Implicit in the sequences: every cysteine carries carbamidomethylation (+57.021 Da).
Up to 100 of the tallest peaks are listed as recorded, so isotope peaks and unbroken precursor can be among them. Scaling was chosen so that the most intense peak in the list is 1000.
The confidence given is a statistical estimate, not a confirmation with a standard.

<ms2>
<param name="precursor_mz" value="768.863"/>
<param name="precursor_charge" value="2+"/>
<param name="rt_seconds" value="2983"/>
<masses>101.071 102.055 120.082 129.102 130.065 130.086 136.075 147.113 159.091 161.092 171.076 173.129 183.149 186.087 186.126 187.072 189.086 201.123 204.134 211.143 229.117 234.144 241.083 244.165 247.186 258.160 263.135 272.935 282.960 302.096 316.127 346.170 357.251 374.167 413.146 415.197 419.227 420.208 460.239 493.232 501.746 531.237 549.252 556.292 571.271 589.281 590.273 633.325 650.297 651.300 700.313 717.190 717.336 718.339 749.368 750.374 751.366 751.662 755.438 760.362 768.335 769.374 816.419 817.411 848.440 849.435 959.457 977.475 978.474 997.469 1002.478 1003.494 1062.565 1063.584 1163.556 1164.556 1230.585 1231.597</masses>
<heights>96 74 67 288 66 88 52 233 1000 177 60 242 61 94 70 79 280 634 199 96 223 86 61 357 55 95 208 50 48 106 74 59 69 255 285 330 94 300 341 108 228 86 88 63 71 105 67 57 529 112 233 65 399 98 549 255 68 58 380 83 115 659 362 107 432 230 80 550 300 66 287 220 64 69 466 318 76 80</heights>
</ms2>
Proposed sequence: TSGQWEVVTESEGK (confident)
Modifications: none; Matched intensity: 56%; Backbone bonds with an ion: 10 of 13; Organism: Homo sapiens; Precursor neutral mass: 1535.711 Da; Residues whose order the peaks leave open: T1-S2, G3-Q4, S11-E12
Marked peaks: 101.071: immonium Q; 102.055: immonium E; 129.102: y1-H2O; 130.086: y1-NH3; 147.113: y1; 159.091: immonium W; 161.092: a2; 171.076: b2-H2O; 173.129: int VT-CO; 186.087: int GQ; 187.072: int EG; 189.086: b2; 201.123: int VT; 204.134: y2; 229.117: int EV; 316.127: int WE; 346.170: a4; 374.167: b4; 415.197: int WEV; 420.208: y4; 531.237: y5-H2O; 549.252: y5; 650.297: y6; 651.300: y6 M+1; 749.368: y7; 750.374: y7 M+1; 848.440: y8; 959.457: y9-H2O; 977.475: y9; 978.474: y9 M+1; 1163.556: y10; 1164.556: y10 M+1

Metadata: Sample from Homo sapiens. Experimental condition: method: Q Exactive, LC-MS/MS. Dissociation method: HCD.